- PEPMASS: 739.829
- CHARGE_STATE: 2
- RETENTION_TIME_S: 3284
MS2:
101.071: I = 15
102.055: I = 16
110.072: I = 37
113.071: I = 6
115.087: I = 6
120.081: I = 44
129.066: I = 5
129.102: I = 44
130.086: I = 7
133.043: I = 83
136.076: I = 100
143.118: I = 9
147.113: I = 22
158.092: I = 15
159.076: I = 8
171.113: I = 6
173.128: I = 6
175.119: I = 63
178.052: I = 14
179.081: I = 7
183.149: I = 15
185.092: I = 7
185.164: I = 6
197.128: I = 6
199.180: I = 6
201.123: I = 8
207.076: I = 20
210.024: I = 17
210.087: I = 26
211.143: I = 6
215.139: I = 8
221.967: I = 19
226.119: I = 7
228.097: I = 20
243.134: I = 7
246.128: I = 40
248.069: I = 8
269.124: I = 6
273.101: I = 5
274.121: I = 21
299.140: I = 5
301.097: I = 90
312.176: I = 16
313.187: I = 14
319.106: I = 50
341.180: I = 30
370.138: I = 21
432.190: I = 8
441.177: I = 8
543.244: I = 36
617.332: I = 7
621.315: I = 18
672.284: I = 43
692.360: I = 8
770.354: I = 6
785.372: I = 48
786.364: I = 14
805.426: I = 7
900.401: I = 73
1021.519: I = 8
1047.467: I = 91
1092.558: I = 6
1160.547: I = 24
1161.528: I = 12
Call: ASC(cam)LFDIEAC(cam)HR [secure, 99%]
Modifications: carbamidomethylation on C3 and carbamidomethylation on C10; Formula: C61H95N19O20S2; Calculated monoisotopic mass: 1477.6442 Da; Bond coverage: 9 of 11; Protein's organism: Homo sapiens; Measured neutral mass: 1477.643 Da
Explained peaks:
175.119 → y1
312.176 → y2
543.244 → y4
672.284 → y5
785.372 → y6
900.401 → y7
1047.467 → y8
1160.547 → y9
159.076 → b2
319.106 → b3
432.190 → b4
158.092 → y1-NH3
301.097 → b3-H2O
215.139 → int IE-CO
243.134 → int IE
246.128 → int C(cam)L-CO
248.069 → int SC(cam)
274.121 → int C(cam)L
102.055 → Imm-E
110.072 → Imm-H
120.081 → Imm-F
133.043 → Imm-C(cam)

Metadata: Source species: Homo sapiens. Sample conditions: material: colon tissue; method: LC-MS/MS, Q Exactive HF. Digestion of the proteins employed trypsin. For these spectra the fragmentation method was HCD.